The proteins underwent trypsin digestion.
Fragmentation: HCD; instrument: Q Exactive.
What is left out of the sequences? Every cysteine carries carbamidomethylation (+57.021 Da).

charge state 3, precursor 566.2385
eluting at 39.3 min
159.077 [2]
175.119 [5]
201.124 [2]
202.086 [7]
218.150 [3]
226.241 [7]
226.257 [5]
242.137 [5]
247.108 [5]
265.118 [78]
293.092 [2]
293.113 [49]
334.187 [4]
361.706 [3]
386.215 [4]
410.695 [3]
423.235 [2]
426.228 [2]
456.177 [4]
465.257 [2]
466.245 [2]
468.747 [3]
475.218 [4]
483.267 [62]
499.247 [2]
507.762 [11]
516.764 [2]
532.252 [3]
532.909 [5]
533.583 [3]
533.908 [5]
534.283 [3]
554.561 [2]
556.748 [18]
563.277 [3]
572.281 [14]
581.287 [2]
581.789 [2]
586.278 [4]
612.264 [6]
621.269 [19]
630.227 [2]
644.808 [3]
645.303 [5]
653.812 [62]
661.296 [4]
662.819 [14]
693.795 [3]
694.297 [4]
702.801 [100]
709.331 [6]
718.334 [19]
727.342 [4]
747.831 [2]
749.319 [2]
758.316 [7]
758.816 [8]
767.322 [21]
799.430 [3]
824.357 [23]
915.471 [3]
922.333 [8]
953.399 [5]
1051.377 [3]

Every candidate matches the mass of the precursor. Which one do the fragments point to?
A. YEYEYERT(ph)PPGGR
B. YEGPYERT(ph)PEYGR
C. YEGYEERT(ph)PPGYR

Option A.

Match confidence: near certain
Annotation: 175.119 = y1, 242.137 = y5^2+, 265.118 = a2, 293.113 = b2, 361.706 = y7-H3PO4^2+, 386.215 = y4, 410.695 = y7^2+, 426.228 = y8-H3PO4^2+, 456.177 = b3, 466.245 = y5-NH3, 475.218 = y8^2+, 483.267 = y5, 507.762 = y9-H3PO4^2+, 533.583 = parent-H3PO4^3+, 556.748 = y9^2+, 572.281 = y10-H3PO4^2+, 612.264 = y10-H2O^2+, 621.269 = y10^2+, 630.227 = int(YERT(ph)), 653.812 = y11-H3PO4^2+, 693.795 = y11-H2O^2+, 694.297 = y11-H2O^2+ 13C, 702.801 = y11^2+, 718.334 = y12-H3PO4^2+, 758.316 = y12-H2O^2+, 758.816 = y12-NH3^2+, 767.322 = y12^2+